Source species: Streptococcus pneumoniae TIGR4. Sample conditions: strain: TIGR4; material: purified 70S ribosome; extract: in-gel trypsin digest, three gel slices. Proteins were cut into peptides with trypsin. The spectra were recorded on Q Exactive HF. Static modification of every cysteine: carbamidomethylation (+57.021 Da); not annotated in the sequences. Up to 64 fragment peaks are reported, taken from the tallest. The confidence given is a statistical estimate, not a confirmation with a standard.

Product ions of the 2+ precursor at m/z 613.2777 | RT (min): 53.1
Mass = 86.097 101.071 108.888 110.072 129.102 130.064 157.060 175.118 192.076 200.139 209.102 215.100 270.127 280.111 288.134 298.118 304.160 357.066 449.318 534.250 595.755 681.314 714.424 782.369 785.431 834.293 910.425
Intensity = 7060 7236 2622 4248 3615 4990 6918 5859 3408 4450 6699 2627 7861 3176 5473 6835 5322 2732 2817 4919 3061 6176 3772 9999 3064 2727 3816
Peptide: EWQTFTEER - firm, 99%
Share of listed intensity explained: 42% | Bond coverage: 6 of 8 | Protein: Immunity protein (SP_1988, A0A0H2URR8) | Protein positions: 351-359 | Taxon: Streptococcus pneumoniae | Order not fixed by the main ion series: E1-W2, T6-E7
Annotation: 175.118 = y1+, 304.160 = y2+, 534.250 = y4+, 681.314 = y5+, 782.369 = y6+, 910.425 = y7+, 298.118 = b2-H2O+, 288.134 = a2+, 101.071 = immonium Q